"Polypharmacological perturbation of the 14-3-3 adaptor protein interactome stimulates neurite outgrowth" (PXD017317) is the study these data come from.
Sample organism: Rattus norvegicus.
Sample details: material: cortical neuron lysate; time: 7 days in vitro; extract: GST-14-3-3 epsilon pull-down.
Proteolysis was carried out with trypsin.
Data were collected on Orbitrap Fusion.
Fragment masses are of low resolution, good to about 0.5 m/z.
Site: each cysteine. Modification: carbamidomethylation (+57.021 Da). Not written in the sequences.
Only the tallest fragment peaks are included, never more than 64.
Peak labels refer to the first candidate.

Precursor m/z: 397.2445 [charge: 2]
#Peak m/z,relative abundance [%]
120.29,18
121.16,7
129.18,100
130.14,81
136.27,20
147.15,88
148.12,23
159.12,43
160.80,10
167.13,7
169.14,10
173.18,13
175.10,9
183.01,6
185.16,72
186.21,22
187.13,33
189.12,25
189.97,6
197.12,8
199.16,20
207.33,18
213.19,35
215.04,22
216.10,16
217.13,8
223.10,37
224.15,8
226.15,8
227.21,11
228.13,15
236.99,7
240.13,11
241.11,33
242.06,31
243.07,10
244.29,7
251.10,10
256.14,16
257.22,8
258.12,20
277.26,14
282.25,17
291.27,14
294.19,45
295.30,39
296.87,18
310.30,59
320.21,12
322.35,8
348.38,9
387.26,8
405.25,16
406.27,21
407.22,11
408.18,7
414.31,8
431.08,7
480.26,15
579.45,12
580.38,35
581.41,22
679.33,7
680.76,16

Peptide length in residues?
7 residues long.

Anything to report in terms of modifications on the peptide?
No, none.

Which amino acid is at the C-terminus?
Lysine, written K.

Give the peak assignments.
147.15 (y1), 294.19 (y2), 291.27 (y5++), 213.19 (b2), 387.26 (b4), 129.18 (y1-H2O), 282.25 (b3-H2O), 185.16 (a2), 120.29 (immonium F)

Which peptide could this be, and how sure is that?
IVSSIFK (prob. 0.95)

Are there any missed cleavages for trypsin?
The peptide contains none.